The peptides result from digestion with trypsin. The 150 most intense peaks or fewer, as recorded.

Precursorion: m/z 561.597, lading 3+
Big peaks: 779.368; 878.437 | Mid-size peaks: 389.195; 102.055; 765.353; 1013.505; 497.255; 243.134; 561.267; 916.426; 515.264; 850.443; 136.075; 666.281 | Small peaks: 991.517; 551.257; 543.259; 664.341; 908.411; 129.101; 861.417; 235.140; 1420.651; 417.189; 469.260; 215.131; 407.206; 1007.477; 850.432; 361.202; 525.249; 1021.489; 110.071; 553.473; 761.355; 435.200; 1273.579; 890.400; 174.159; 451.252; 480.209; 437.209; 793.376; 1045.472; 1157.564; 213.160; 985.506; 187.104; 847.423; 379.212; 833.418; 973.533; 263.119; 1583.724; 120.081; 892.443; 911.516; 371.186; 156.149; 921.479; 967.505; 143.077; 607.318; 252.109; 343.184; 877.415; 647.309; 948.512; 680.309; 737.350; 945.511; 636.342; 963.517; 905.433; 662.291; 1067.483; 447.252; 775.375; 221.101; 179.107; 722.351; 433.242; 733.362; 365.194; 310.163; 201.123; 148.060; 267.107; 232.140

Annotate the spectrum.
232.140 = y2, 607.318 = y5, 722.351 = y6, 779.368 = y7, 916.426 = y8, 1045.472 = y9, 1273.579 = y11, 1420.651 = y12, 1583.724 = y13, 761.355 = y7-H2O, 235.140 = a2, 102.055 = immonium E, 110.071 = immonium H, 120.081 = immonium F, 136.075 = immonium Y

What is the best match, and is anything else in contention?
VYFDIEHGDEFVGR - 0.98

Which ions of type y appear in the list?
y2, y5, y6, y7, y8, y9, y11, y12 and y13.

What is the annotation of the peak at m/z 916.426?
m/z 916.426 = y8; the last 8 residues (HGDEFVGR), charge 1+.

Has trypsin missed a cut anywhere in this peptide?
No.